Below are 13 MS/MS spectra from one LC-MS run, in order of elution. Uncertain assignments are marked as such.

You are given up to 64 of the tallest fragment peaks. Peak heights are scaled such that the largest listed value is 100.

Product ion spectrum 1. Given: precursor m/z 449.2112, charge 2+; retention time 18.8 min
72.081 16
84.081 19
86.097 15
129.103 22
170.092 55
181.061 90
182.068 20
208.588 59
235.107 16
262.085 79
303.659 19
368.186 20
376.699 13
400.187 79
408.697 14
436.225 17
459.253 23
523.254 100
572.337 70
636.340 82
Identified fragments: 436.225 y4; 523.254 y5 +S; 636.340 y6 +L; 262.085 b2 +NM(+15.99); 129.103 y1-H2O; 459.253 y5-CH4SO; 572.337 y6-CH4SO; 84.081 imm. K-NH3; 86.097 imm. L/I
Potential peptides:
1. NM(+15.99)LSAM(+15.99)AK (confidence 90%)
Mods: oxidation on M2 and oxidation on M6; Monoisotopic mass: 896.4096 Da

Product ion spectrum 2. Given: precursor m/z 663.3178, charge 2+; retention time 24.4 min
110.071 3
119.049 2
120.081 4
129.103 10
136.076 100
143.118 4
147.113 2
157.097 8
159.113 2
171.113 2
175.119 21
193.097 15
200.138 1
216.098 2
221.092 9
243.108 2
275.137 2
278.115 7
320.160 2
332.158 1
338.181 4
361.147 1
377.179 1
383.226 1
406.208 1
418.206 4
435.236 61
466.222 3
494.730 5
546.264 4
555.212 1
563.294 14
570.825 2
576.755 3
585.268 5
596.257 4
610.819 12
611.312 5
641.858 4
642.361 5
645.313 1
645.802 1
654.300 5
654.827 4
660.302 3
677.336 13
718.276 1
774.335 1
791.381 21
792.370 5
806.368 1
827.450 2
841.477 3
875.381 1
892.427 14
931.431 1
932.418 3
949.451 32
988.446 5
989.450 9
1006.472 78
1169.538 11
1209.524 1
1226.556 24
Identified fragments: 175.119 y1 +R; 338.181 y2 +Y; 435.236 y3 +P; 563.294 y4 +Q; 677.336 y5 +N; 791.381 y6 +N; 892.427 y7 +T; 949.451 y8 +G; 1006.472 y9 +G; 1169.538 y10 +Y; 585.268 y10^2+; 1226.556 y11 +G; 157.097 b2 +VG; 320.160 b3 +Y; 377.179 b4 +G; 988.446 b10; 418.206 y3-NH3; 546.264 y4-NH3; 931.431 y8-H2O; 932.418 y8-NH3; 466.222 y8-H2O^2+; 989.450 y9-NH3; 494.730 y9-H2O^2+; 576.755 y10-NH3^2+; 1209.524 y11-NH3; 129.103 a2; 193.097 int GY-CO; 216.098 int TN; 221.092 int GY; 243.108 int NQ; 278.115 int GYG; 136.076 imm. Y
Potential peptides:
1. VGYGGTNNQPYR (confidence 99%)
Mods: none; Monoisotopic mass: 1324.6160 Da

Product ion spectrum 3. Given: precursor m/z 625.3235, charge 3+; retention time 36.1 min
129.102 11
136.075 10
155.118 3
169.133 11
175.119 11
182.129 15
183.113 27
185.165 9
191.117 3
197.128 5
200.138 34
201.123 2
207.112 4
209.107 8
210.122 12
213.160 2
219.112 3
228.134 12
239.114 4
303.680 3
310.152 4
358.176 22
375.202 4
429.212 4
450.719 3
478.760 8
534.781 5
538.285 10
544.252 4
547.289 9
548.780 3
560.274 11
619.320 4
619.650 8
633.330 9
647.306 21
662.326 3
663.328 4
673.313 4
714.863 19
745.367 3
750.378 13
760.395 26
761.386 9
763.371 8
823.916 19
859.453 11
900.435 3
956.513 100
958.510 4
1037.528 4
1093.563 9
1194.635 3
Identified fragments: 175.119 y1 +R; 560.274 y6; 647.306 y7 +S; 760.395 y8 +L; 859.453 y9 +V; 956.513 y10 +P; 478.760 y10^2+; 1093.563 y11 +H; 547.289 y11^2+; 1194.635 y12 +T; 633.330 y13^2+ +A; 823.916 y16^2+ +FAY; 228.134 b2 +QV; 375.202 b3 +F; 714.863 b14^2+; 750.378 b15^2+ +A; 538.285 y11-H2O^2+; 210.122 b2-H2O; 358.176 b3-NH3; 429.212 b4-NH3; 662.326 b6-H2O; 763.371 b7-H2O; 900.435 b8-H2O; 450.719 b8-H2O^2+; 548.780 b10-H2O^2+; 200.138 a2; 619.320 prec-H2O^3+; 619.650 prec-NH3^3+; 169.133 int PV-CO; 183.113 int LS-H2O; 185.165 int VL-CO; 191.117 int FA-CO; 197.128 int PV; 201.123 int LS; 213.160 int VL; 219.112 int FA; 239.114 int TH; 310.152 int ATH; 136.075 imm. Y
Potential peptides:
1. QVFAYATHPVLSGGAAER (confidence 99%)
Mods: none; Monoisotopic mass: 1872.9482 Da

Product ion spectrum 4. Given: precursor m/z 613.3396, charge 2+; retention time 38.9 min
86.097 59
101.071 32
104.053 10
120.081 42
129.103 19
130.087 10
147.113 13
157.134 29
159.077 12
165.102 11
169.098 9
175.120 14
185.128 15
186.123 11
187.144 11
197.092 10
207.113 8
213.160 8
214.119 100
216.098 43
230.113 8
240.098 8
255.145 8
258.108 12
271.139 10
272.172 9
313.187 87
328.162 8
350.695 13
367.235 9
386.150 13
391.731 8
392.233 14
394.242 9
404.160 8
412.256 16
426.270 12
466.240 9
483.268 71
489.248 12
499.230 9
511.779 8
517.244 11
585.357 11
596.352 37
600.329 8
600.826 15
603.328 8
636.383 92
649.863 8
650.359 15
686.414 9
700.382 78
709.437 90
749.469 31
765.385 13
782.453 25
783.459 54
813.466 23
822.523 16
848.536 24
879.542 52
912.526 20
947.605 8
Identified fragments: 175.120 y1 +R; 272.172 y2 +P; 483.268 y4 +PN; 596.352 y5 +I; 709.437 y6 +L; 822.523 y7 +I; 879.542 y8 +G; 159.077 b2 +TG; 216.098 b3 +G; 404.160 b5 +MG; 517.244 b6 +I; 255.145 y2-NH3; 466.240 y4-NH3; 386.150 b5-H2O; 499.230 b6-H2O; 489.248 a6; 86.097 imm. L/I; 104.053 imm. M
Potential peptides:
1. TGGMGILIPNPR (confidence 99%)
Mods: none; Monoisotopic mass: 1224.6649 Da

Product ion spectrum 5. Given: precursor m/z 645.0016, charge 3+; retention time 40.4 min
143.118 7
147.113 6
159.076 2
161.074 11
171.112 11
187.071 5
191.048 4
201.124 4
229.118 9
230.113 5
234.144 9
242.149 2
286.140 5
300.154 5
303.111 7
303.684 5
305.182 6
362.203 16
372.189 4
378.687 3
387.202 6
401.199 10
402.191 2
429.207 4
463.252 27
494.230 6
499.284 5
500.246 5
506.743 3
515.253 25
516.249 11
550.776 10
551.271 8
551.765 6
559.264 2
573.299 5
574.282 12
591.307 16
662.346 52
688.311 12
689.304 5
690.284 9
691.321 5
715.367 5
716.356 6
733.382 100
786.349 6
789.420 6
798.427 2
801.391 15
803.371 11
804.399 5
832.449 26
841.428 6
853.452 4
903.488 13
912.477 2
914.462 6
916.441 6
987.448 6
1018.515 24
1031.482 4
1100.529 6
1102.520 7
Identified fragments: 147.113 y1 +K; 234.144 y2 +S; 305.182 y3 +A; 362.203 y4 +G; 463.252 y5 +T; 591.307 y6 +Q; 662.346 y7 +A; 733.382 y8 +A; 832.449 y9 +V; 903.488 y10 +A; 1018.515 y11 +D; 551.271 b9^2+; 573.299 y6-H2O; 574.282 y6-NH3; 715.367 y8-H2O; 716.356 y8-NH3; 506.743 b8-H2O^2+; 143.118 int AV-CO; 159.076 int TG; 171.112 int AV; 187.071 int DA; 201.124 int ID-CO; 229.118 int ID; 230.113 int QT; 242.149 int AVA; 286.140 int DAV; 300.154 int IDA; 372.189 int AAQT; 499.284 int KQEL; 500.246 int NKQE
Potential peptides:
1. (+42.01)-M(+15.99)NKQELIDAVAAQTGASK (confidence 80%)
2. M(+15.99)NK(+42.01)QELIDAVAAQTGASK (confidence 20%)

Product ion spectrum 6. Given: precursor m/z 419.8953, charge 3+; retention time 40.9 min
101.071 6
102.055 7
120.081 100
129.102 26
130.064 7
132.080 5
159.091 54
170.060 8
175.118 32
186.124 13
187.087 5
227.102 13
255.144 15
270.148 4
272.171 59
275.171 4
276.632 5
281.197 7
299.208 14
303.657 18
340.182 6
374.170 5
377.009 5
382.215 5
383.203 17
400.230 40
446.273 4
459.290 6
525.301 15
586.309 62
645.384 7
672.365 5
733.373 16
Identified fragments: 175.118 y1 +R; 272.171 y2 +P; 400.230 y3 +Q; 586.309 y4 +W; 733.373 y5 +F; 186.124 b2 +GK; 299.208 b3 +L; 525.301 b5 +PE; 672.365 b6 +F; 255.144 y2-NH3; 382.215 y3-H2O; 383.203 y3-NH3; 281.197 b3-H2O; 227.102 int PE; 374.170 int PEF; 101.071 imm. Q; 102.055 imm. E; 120.081 imm. F; 159.091 imm. W
Potential peptides:
1. GKLPEFWQPR (confidence 99%)
Mods: none; Monoisotopic mass: 1256.6666 Da

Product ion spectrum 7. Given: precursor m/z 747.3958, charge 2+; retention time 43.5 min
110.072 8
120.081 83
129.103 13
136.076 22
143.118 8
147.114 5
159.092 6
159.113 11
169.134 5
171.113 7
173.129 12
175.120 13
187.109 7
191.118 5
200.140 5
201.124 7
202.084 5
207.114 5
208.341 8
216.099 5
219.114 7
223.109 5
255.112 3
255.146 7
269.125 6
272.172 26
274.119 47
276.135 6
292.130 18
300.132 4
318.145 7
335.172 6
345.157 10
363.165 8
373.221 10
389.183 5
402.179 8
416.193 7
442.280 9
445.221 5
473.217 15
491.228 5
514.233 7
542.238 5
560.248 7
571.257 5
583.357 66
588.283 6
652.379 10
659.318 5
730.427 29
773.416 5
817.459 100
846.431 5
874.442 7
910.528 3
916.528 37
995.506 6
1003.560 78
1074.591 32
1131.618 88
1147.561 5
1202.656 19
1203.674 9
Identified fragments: 175.120 y1 +R; 272.172 y2 +P; 373.221 y3 +T; 583.357 y5 +PL; 730.427 y6 +F; 817.459 y7 +S; 916.528 y8 +V; 1003.560 y9 +S; 1074.591 y10 +A; 1131.618 y11 +G; 1202.656 y12 +A; 292.130 b3 +GSF; 363.165 b4 +A; 491.228 b6 +GA; 255.146 y2-NH3; 274.119 b3-H2O; 345.157 b4-H2O; 402.179 b5-H2O; 473.217 b6-H2O; 560.248 b7-H2O; 659.318 b8-H2O; 335.172 a4; 159.113 int SV-CO; 187.109 int SV; 191.118 int FA-CO; 216.099 int GAS; 219.114 int FA; 276.135 int FAG; 120.081 imm. F
Potential peptides:
1. GSFAGASVSFPLTPR (confidence 99%)
Mods: none; Monoisotopic mass: 1492.7674 Da

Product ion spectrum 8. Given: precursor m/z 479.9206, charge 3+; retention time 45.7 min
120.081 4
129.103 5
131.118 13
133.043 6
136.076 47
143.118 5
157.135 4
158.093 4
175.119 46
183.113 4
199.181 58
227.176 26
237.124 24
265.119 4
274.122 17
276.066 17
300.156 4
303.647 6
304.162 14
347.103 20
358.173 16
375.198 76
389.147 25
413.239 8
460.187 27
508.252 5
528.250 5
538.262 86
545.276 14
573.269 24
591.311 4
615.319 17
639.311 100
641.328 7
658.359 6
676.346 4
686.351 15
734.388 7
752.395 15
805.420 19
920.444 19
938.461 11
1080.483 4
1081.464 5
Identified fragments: 175.119 y1 +R; 304.162 y2 +E; 375.198 y3 +A; 538.262 y4 +Y; 639.311 y5 +T; 752.395 y6 +L; 938.461 y8 +DA; 227.176 b2 +LI; 615.319 b5 +LC(+57.02)D; 686.351 b6 +A; 158.093 y1-NH3; 358.173 y3-NH3; 734.388 y6-H2O; 805.420 y7-H2O; 920.444 y8-H2O; 1080.483 y9-H2O; 1081.464 y9-NH3; 199.181 a2; 658.359 a6; 237.124 int TY-CO; 265.119 int TY; 274.122 int LC(+57.02); 276.066 int C(+57.02)D; 300.156 int DAL; 347.103 int C(+57.02)DA; 389.147 int LC(+57.02)D; 460.187 int LC(+57.02)DA; 133.043 imm. C(cam); 136.076 imm. Y
Potential peptides:
1. LILC(+57.02)DALTYAER (confidence 99%)
Mods: carbamidomethylation on C4; Monoisotopic mass: 1436.7334 Da

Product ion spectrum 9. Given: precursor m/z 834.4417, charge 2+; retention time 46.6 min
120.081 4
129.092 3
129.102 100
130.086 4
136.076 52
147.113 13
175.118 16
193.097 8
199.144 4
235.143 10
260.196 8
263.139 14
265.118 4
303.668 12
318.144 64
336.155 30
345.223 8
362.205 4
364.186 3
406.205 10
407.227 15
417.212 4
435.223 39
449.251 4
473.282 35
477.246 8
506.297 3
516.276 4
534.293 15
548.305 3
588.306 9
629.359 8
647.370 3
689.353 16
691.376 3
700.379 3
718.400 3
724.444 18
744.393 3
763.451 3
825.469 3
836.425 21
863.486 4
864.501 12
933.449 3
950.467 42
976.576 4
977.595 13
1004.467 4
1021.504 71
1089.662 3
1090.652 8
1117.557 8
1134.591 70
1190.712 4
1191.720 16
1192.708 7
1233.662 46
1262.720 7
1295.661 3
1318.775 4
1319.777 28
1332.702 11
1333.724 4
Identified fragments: 175.118 y1 +R; 345.223 y3 +GI; 473.282 y4 +Q; 588.306 y5 +D; 689.353 y6 +T; 836.425 y7 +F; 950.467 y8 +N; 1021.504 y9 +A; 1134.591 y10 +L; 1233.662 y11 +V; 336.155 b3 +ATY; 435.223 b4 +V; 534.293 b5 +V; 647.370 b6 +L; 933.449 y8-NH3; 1004.467 y9-NH3; 1117.557 y10-NH3; 318.144 b3-H2O; 417.212 b4-H2O; 516.276 b5-H2O; 629.359 b6-H2O; 407.227 a4; 506.297 a5; 199.144 int VV; 235.143 int YV-CO; 263.139 int YV; 265.118 int TY; 362.205 int YVV; 364.186 int TYV; 120.081 imm. F; 136.076 imm. Y
Potential peptides:
1. ATYVVLANFTDQGIR (confidence 99%)
Mods: none; Monoisotopic mass: 1666.8679 Da

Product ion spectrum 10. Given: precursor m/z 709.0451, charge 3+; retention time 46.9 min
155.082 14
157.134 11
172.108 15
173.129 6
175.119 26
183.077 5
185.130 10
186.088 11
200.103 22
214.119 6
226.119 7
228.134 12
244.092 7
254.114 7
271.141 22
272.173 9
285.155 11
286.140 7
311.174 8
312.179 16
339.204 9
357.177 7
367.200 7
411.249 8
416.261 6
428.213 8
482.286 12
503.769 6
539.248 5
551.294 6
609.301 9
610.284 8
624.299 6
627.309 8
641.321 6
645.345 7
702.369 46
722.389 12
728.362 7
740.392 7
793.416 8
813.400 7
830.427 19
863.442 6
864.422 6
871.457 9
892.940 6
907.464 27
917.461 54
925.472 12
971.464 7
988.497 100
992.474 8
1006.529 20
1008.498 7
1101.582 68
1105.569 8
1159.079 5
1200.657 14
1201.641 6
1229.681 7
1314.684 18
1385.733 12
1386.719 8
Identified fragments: 175.119 y1 +R; 312.179 y2 +H; 411.249 y3 +V; 482.286 y4 +A; 645.345 y5 +Y; 702.369 y6 +G; 830.427 y7 +Q; 917.461 y8 +S; 988.497 y9 +A; 1101.582 y10 +I; 551.294 y10^2+; 1200.657 y11 +V; 1314.684 y12 +N; 1385.733 y13 +A; 871.457 y17^2+; 200.103 b2 +QA; 271.141 b3 +A; 627.309 b7; 740.392 b8 +L; 925.472 b10 +AN; 813.400 y7-NH3; 971.464 y9-NH3; 183.077 b2-NH3; 254.114 b3-NH3; 367.200 b4-NH3; 539.248 b6-NH3; 609.301 b7-H2O; 610.284 b7-NH3; 722.389 b8-H2O; 793.416 b9-H2O; 907.464 b10-H2O; 1006.529 b11-H2O; 172.108 a2; 157.134 int AL-CO; 185.130 int AL; 186.088 int AN; 214.119 int NV; 244.092 int GDA; 285.155 int ANV; 286.140 int LGD; 357.177 int ALGD
Potential peptides:
1. QAALGDALANVIASQGYAVHR (confidence 99%)
Mods: none; Monoisotopic mass: 2124.1076 Da

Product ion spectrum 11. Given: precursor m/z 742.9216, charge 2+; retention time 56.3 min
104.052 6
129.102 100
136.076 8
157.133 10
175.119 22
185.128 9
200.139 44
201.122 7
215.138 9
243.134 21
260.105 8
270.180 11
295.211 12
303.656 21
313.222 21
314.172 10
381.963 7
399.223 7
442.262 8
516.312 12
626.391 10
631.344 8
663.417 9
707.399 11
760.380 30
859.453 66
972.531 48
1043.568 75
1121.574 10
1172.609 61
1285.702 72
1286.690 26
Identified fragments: 175.119 y1 +R; 516.312 y4 +LVE; 631.344 y5 +D; 760.380 y6 +E; 859.453 y7 +V; 972.531 y8 +L; 1043.568 y9 +A; 1172.609 y10 +E; 1285.702 y11 +L; 707.399 y12^2+ +K; 200.139 b2 +AK; 313.222 b3 +L; 442.262 b4 +E; 626.391 b6 +AL; 295.211 b3-H2O; 157.133 int AL-CO; 185.128 int AL; 215.138 int LE-CO; 243.134 int LE; 314.172 int LEA
Potential peptides:
1. AKLEALVEDLVER (confidence 99%)
Mods: none; Monoisotopic mass: 1483.8246 Da

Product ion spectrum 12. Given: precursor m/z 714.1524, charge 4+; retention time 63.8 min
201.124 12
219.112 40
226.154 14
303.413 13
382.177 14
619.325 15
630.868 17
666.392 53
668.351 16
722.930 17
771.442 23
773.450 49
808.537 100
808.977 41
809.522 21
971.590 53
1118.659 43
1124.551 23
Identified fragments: 808.537 y7; 971.590 y8 +Y; 1118.659 y9 +F; 630.868 y11^2+ +AA; 666.392 y12^2+ +A; 722.930 y13^2+ +I; 773.450 y14^2+ +T; 808.977 y15^2+ +A; 219.112 b2 +AF; 382.177 b3 +Y; 1124.551 b10; 619.325 b11^2+ +I; 226.154 int PK
Potential peptides:
1. AFYVDKLTEGIATIAAAFYPKPVIVR (confidence 90%)
Mods: none; Monoisotopic mass: 2852.5840 Da

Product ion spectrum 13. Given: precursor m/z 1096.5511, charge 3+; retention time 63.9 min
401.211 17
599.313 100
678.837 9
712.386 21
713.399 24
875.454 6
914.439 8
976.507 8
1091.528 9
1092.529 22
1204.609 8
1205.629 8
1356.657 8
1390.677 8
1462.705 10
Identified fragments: 401.211 y3 +PER; 599.313 y5 +PT; 712.386 y6 +I; 875.454 y7 +Y; 976.507 y8 +T; 1091.528 y9 +D; 1204.609 y10 +L; 1390.677 y12 +DA
Potential peptides:
1. LALEGDTGELGEVAIMNLADALDTYIPTPER (confidence 90%)
Mods: none; Monoisotopic mass: 3286.6279 Da

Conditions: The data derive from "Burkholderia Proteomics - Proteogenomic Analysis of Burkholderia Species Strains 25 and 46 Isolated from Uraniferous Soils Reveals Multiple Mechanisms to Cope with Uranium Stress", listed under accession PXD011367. Sample from Burkholderia sp. H5.7(2011). The sample: strain: SRS-46; genome: SAMN08567954; material: cells; treatment: untreated (no uranium); dose: 0 µM uranium; time: 1 day; medium: 4 M medium with 0.04% yeast extract. The proteins were cleaved with trypsin. Note that the instrument was Q Exactive.